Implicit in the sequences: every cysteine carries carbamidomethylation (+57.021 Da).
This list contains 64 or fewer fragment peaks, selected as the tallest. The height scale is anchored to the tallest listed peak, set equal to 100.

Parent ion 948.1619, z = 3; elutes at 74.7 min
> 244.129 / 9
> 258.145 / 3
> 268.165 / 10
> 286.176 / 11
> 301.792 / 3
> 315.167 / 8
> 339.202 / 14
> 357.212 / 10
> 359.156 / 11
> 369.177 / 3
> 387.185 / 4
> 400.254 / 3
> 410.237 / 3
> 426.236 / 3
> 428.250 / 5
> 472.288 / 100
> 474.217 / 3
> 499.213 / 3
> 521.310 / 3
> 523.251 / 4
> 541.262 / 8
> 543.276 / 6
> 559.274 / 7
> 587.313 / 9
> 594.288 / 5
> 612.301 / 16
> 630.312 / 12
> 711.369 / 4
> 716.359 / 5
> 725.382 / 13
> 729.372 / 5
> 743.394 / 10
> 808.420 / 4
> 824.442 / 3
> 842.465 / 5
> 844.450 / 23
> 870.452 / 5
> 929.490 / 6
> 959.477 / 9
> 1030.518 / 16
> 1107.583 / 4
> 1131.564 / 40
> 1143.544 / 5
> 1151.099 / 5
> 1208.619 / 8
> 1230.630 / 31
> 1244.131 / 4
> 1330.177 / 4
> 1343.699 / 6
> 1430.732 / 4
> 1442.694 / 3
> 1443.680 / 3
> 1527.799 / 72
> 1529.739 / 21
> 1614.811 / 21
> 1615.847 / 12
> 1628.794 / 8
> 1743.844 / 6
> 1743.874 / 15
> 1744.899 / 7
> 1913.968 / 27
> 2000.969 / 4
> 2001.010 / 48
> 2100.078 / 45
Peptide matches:
1. AITAADSLVSGLESPSIVTADKEDPLSR	0.99
Mods: none
Chemical formula: C121H204N32O46
Monoisotopic mass: 2841.4607 Da
Error: +1.1 ppm
Bond coverage: 18 of 27
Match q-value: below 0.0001
From protein: histidine kinase (SMACR_00616, A0A8S8ZHC5)
Protein's organism: Sordaria macrospora
Neutral mass: 2841.464 Da
Identified fragments: int DK at 244.13; int KE at 258.15; b3-H2O at 268.17; b3 at 286.18; int ADK at 315.17; b4-H2O at 339.20; b4 at 357.21; int TAAD at 359.16; int ADSL at 387.19; a5 at 400.25; b5-H2O at 410.24; b5 at 428.25; y4 at 472.29; b6 at 543.28; y5 at 587.31; b7-H2O at 612.30; b7 at 630.31; y6 at 716.36; b8-H2O at 725.38; b8 at 743.39; b9-H2O at 824.44; b9 at 842.47; y7 at 844.45; b10 at 929.49; y8 at 959.48; y9 at 1030.52; y10 at 1131.56; y11 at 1230.63; y14 at 1527.80; y16 at 1743.87; y18 at 1913.97; y19 at 2001.01; y20 at 2100.08

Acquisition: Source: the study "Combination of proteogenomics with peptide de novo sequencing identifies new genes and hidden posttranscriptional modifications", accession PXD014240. Origin (species): Sordaria macrospora. Mycelium ground in liquid nitrogen, buffer extraction, ethanol precipitation, trypsin or GluC digestion; fractionated peptides on Ultimate 3000 nanoLC with Q Exactive HF, or unfractionated on Orbitrap Fusion Lumos for label-free quantification and PRM; PEAKS searches. Experimental condition: strain: R19027 (wild type); genotype: wild type; genome: PRJNA391581; material: mycelium; time: 7 days; medium: BMM liquid medium; method: trypsin digestion, pH 8. Proteolysis: trypsin.